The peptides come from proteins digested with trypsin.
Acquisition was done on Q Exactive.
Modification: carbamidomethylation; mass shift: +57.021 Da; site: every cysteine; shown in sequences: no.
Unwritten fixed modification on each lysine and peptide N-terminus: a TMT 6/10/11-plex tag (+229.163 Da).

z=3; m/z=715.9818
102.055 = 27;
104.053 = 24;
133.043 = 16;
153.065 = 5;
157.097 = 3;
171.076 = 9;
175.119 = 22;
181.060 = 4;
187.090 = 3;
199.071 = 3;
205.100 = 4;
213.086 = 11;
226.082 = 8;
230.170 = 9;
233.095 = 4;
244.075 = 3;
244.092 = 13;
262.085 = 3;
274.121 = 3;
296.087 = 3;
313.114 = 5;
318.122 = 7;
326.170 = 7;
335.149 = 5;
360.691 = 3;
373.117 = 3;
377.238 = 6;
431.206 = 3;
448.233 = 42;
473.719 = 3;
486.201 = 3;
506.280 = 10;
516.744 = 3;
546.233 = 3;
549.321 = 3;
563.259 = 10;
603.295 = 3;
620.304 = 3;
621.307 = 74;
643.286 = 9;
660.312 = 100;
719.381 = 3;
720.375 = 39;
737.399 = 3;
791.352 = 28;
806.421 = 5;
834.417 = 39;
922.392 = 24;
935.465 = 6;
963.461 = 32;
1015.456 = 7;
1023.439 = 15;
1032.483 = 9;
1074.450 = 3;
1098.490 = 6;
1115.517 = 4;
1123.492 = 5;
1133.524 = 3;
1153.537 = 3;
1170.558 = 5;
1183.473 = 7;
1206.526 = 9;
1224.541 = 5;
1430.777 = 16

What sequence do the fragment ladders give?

The precursor ion at m/z 715.9818 carries charge 3+, so its neutral mass is 2144.924 Da.

y series, read from the C-terminus, starting from water plus a proton (19.018):
y1 175.119: +156.101 = R
y2 335.149: +160.030 = C(+57.02)
y3 448.233: +113.084 = L/I
y4 563.259: +115.026 = D
y5 660.312: +97.053 = P
y6 791.352: +131.040 = M
y7 922.392: +131.040 = M
y8 1023.439: +101.047 = T
y9 1183.473: +160.034 = C(+57.02)
Mass difference, last y ion to MH+: 962.46 = an unresolved gap

b ladder from the N-terminus, baseline proton = 1.007:
b1 377.238: +376.231 = F with the terminal +229.16
b2 506.280: +129.042 = E
b3 621.307: +115.027 = D
b4 720.375: +99.068 = V
b5 834.417: +114.042 = N
b6 963.461: +129.044 = E
b7 1123.492: +160.031 = C(+57.02)
b8 1224.541: +101.049 = T

The matched sequence, FEDVNECTMMPDLCR, has a theoretical mass of 2144.920 Da. The ladders do not distinguish L from I.

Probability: 99%
Annotation: 175.119 [y(1)], 335.149 [y(2)], 448.233 [y(3)], 563.259 [y(4)], 660.312 [y(5)], 791.352 [y(6)], 922.392 [y(7)], 1023.439 [y(8)], 1183.473 [y(9)], 377.238 [b(1)], 506.280 [b(2)], 621.307 [b(3)], 720.375 [b(4)], 834.417 [b(5)], 963.461 [b(6)], 1123.492 [b(7)], 1224.541 [b(8)], 318.122 [y(2)-NH3], 431.206 [y(3)-NH3], 546.233 [y(4)-NH3], 643.286 [y(5)-NH3], 603.295 [b(3)-H2O], 1206.526 [b(8)-H2O], 806.421 [a(5)], 935.465 [a(6)], 205.100 [int. TM-CO], 213.086 [int. PD], 226.082 [int. NE-H2O], 233.095 [int. TM], 244.075 [int. CT-H2O], 244.092 [int. NE], 262.085 [int. CT], 274.121 [int. LC], 326.170 [int. PDL], 486.201 [int. PDLC], 102.055 [Imm-E], 104.053 [Imm-M], 133.043 [Imm-C(cam)], 230.170 [intact tag]